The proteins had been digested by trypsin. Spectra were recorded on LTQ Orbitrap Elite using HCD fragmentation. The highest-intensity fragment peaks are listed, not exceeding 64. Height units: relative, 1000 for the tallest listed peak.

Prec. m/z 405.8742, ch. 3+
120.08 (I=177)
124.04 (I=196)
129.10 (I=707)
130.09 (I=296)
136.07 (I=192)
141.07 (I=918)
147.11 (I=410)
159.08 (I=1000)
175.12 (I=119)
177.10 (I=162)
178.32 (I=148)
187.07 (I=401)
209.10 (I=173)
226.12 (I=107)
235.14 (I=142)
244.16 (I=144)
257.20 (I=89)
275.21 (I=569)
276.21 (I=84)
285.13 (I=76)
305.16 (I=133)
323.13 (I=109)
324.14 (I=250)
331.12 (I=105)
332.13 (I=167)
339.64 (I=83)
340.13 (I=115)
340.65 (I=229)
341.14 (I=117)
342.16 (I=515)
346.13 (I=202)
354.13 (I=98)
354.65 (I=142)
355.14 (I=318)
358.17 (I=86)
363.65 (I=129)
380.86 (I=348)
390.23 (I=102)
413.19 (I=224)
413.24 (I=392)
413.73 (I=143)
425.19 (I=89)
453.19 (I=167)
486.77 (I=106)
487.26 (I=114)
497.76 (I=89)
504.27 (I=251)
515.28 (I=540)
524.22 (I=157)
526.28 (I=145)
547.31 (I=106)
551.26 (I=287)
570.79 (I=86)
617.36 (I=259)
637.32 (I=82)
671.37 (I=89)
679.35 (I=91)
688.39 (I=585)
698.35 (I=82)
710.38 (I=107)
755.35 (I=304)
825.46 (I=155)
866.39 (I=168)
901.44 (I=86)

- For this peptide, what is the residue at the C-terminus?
  Lysine [K].

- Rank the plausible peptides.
  GEGFHAINDKK (prob. 0.99)

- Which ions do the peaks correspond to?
  y1: 147.11
y2: 275.21
y4: 504.27
y5: 617.36
y6: 688.39
y7: 825.46
y8++: 486.77
y9++: 515.28
b2: 187.07
y1-H2O: 129.10
y1-NH3: 130.09
y2-H2O: 257.20
y6-NH3: 671.37
y10-H2O++: 570.79
a2: 159.08
internal GFH: 342.16
immonium F: 120.08

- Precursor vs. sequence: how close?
  The error is -3.0 ppm, given a calculated m/z of 405.8754.

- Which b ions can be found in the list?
  b2.